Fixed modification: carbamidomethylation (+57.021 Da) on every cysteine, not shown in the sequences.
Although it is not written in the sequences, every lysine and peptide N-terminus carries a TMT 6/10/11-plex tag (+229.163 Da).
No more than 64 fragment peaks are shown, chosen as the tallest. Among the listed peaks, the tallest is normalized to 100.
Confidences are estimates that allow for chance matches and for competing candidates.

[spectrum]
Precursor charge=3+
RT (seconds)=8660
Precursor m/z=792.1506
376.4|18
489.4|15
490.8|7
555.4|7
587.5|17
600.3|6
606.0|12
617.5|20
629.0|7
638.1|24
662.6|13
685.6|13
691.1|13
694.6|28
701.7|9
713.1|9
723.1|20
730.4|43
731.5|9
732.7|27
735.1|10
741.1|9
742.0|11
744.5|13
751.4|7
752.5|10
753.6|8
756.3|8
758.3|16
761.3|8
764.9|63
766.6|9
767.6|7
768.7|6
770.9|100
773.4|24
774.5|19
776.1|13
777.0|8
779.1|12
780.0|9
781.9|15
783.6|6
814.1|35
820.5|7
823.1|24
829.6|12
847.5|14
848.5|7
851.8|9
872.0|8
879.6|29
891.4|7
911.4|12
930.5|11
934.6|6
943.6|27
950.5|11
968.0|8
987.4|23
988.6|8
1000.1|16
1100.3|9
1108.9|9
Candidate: KNPM[+15.9949]VETLGTVLQLK 99%
Cleavages seen: 8 of 14 | Source protein: Tyrosine-protein phosphatase non-receptor type 11 (PTPN11, Q06124) | Protein positions: 199-213
Fragment ions: 376.4 = y1; 489.4 = y2; 617.5 = y3; 730.4 = y4; 829.6 = y5; 930.5 = y6; 638.1 = b7^2; 694.6 = b8^2; 723.1 = b9^2; 773.4 = b10^2; 823.1 = b11^2; 879.6 = b12^2; 943.6 = b13^2; 1000.1 = b14^2; 600.3 = y3-NH3; 629.0 = b7-H2O^2; 685.6 = b8-H2O^2; 814.1 = b11-H2O^2; 934.6 = b13-H2O^2; 587.5 = b1 or b6^2; 764.9 = b10-H2O^2 or b10-NH3^2; 731.5 = y4 iso1

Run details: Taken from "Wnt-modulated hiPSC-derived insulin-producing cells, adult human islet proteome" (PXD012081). The sample analysed here came from Homo sapiens. The sample: run type: fraction series; material: hiPSC-derived pancreatic endocrine cells and adult pancreatic islets (mixed in TMT pool); extract: basic pH reversed-phase peptide fraction. Digestion enzyme: trypsin. Acquisition details: instrument Orbitrap Fusion, fragmentation CID. Low-resolution MS/MS; allow 0.5 m/z on fragment masses.